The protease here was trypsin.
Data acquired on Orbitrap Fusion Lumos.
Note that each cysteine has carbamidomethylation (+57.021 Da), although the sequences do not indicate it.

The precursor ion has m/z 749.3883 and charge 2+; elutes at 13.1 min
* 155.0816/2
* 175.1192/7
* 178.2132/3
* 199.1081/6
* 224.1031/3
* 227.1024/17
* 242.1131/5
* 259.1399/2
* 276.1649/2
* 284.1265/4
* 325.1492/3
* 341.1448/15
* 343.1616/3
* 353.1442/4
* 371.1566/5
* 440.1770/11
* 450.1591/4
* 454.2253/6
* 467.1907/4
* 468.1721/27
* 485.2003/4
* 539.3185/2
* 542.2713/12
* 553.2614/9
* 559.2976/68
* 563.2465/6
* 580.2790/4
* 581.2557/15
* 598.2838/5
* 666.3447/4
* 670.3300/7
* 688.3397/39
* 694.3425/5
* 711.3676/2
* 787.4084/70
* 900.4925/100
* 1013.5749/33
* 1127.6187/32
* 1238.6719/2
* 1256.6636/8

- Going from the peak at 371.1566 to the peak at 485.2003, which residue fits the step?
  Subtraction gives 114.0437, which matches the residue mass of asparagine (N) (114.0429).

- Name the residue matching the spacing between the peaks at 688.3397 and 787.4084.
  That is a gap of 99.0687, so it matches valine (V) (residue mass 99.0684).

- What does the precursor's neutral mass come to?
  The calculation (m/z − 1.00728) × 2 returns 1496.762 Da.

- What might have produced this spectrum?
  {"SGPENLLVEPWTR": 0.99}

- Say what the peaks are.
  175.12 (y(1)), 276.16 (y(2)), 559.30 (y(4)), 688.34 (y(5)), 787.41 (y(6)), 900.49 (y(7)), 1013.57 (y(8)), 1127.62 (y(9)), 1256.66 (y(10)), 242.11 (b(3)), 371.16 (b(4)), 485.20 (b(5)), 598.28 (b(6)), 711.37 (b(7)), 259.14 (y(2)-NH3), 542.27 (y(4)-NH3), 670.33 (y(5)-H2O), 224.10 (b(3)-H2O), 353.14 (b(4)-H2O), 467.19 (b(5)-H2O), 468.17 (b(5)-NH3), 581.26 (b(6)-NH3), 694.34 (b(7)-NH3), 343.16 (a(4)), 155.08 (int(GP)), 199.11 (int(PE-CO)), 227.10 (int(PE)), 341.14 (int(PEN)), 454.23 (int(PENL))

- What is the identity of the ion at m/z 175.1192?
  The identity of the m/z 175.1192 peak is y(1): the last residue (R), charge 1+.